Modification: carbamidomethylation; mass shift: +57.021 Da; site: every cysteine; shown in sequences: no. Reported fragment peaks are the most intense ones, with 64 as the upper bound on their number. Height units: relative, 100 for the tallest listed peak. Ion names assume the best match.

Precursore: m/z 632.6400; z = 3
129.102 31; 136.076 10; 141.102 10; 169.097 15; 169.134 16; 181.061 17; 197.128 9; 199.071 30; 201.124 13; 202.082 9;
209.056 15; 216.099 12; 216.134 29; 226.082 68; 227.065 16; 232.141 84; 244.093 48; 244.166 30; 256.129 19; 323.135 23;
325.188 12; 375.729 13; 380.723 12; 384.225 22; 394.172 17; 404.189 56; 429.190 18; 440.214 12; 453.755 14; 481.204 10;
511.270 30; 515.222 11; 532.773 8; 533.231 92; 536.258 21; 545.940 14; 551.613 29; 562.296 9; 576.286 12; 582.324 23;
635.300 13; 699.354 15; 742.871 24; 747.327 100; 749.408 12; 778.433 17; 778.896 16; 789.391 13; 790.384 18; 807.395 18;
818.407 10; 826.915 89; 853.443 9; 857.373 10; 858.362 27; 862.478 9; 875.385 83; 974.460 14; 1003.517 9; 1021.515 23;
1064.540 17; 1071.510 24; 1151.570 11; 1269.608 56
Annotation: y7 747.327 | y5 533.231 | y16++ 826.915 | y2 232.141 | y8 875.385 | b2-H2O 226.082 | y4 404.189 | y12 1269.608 | b2 244.093 | b10++ 511.270 | y16+++ 551.613 | int SK 216.134 | y8-NH3 858.362 | y10 1071.510 | y14++ 742.871 | int PASKPT 582.324 | b3-H2O 323.135 | int PASK 384.225 | y10++ 536.258 | int PAS 256.129 | b8-H2O 807.395 | y8-H2O++ 429.190 | b4-H2O 394.172 | b2-NH3 227.065 | int PV-CO 169.134 | int PA 169.097 | y13++ 699.354 | y9 974.460 | int PVQD 440.214 | int PVQ 325.188 | a2 216.099 | y5-H2O 515.222 | y8-H2O 857.373 | int PA-CO 141.102 | y16-NH3++ 818.407 | b5-H2O 481.204 | b10-H2O 1003.517 | int PV 197.128
Proposed sequence: ENPASKPTPVQDVQ[Deamidated]GDGR (prob. 99%)
Modified residues: deamidation on Q14; Error: -2.1 ppm; Explained intensity: 75%; Protein match: Platelet-activating factor acetylhydrolase IB subunit alpha1 (PAFAH1B3, Q15102); Location: 5-22

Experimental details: Sample source (organism): Homo sapiens. Precursor fragmentation: HCD.